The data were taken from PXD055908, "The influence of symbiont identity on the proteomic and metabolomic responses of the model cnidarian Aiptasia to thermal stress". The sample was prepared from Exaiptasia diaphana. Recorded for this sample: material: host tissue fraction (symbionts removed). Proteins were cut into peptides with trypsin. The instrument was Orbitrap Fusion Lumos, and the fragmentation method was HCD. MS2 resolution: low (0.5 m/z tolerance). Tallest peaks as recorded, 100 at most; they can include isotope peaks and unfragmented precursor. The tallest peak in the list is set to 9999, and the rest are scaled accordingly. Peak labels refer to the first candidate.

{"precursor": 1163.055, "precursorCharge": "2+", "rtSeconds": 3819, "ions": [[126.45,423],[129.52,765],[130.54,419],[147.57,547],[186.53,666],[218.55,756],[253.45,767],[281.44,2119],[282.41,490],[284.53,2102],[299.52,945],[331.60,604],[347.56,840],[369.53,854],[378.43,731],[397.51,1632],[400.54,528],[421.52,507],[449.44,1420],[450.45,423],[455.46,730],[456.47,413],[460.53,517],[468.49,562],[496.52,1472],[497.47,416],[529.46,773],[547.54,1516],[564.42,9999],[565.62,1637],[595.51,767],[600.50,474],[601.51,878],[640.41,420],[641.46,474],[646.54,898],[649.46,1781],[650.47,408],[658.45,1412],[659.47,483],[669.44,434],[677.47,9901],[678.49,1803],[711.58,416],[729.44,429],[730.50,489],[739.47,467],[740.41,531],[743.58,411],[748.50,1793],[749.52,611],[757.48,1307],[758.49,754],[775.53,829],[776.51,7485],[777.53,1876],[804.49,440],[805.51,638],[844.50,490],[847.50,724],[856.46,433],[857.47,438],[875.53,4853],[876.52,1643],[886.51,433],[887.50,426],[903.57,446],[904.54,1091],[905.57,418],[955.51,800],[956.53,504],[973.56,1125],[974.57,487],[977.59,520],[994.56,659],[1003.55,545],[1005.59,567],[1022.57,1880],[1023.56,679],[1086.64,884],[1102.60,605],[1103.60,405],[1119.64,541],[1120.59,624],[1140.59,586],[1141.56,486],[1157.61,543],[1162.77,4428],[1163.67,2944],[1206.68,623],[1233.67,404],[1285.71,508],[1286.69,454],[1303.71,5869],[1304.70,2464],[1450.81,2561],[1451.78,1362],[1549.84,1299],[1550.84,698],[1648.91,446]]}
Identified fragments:
ion	m/z
y3	331.60
y4	460.53
y5	547.54
y6	646.54
y7	775.53
y8	904.54
y9	1005.59
y12	1303.71
y13	1450.81
y14	1549.84
y15	1648.91
b2	281.44
b3	378.43
b4	449.44
b5	564.42
b6	677.47
b7	776.51
b8	875.53
b9	1022.57
y5-H2O	529.46
y7-H2O	757.48
y12-H2O	1285.71
b8-H2O	857.47
a6	649.46
a7	748.50
a8	847.50
a9	994.56
b4 M+1	450.45
b5 M+1	565.62
b6 M+1	678.49
b7 M+1	777.53
b8 M+1	876.52
y8 M+1	905.57
b9 M+1	1023.56
y12 M+1	1304.70
y13 M+1	1451.78
Leading candidate: C[Pyro-carbamidomethyl]HPADLVVFPSNTEEVSEIAK, 0.75; else another sequence or form, 0.25
Observed mass: 2324.095 Da